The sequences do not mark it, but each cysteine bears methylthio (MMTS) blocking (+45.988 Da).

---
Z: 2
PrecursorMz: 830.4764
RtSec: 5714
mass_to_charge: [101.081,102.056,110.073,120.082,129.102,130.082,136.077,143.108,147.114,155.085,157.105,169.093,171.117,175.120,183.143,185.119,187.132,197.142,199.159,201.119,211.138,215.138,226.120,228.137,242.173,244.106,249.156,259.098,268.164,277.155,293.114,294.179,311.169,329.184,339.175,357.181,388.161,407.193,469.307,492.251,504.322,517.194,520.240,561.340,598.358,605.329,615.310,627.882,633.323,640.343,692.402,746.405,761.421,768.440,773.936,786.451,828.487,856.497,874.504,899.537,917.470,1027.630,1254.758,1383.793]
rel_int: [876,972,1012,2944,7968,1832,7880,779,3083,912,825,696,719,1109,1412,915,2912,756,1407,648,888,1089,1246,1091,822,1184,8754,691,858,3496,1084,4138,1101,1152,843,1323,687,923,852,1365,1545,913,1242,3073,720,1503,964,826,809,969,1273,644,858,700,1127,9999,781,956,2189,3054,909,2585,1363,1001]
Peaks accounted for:
y1	147.114
y2	294.179
y4	504.322
y5	561.340
y7	786.451
y8	899.537
y9	1027.630
y12	1254.758
y12^2+	627.882
y13	1383.793
y13^2+	692.402
y14^2+	773.936
b2	277.155
b5	520.240
b6	633.323
b7	761.421
b8	874.504
y1-H2O	129.102
b6-H2O	615.310
b8-H2O	856.497
a6	605.329
int(PQ)	226.120
int(GPL)	268.164
int(YE)	293.114
int(PQGPLF)	640.343
imm E	102.056
imm F	120.082
imm Y	136.077
Peptide: LYEGGIKLPQGPLFK
Estimated confidence: strong
Lower-ranked matches: nothing close
Calculated monoisotopic mass: 1658.9396 Da
Error: -0.8 ppm
Share of listed intensity explained: 61%
Backbone bonds with an ion: 11 of 14
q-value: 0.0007
Residues the ladder does not order: P9-Q10, P12-L13

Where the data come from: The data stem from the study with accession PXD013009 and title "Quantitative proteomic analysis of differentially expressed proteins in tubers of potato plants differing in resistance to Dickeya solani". Sample from Solanum tuberosum. The sample: material: tuber tissue. Peptides were generated by digestion with trypsin. The measurements were made on Q Exactive.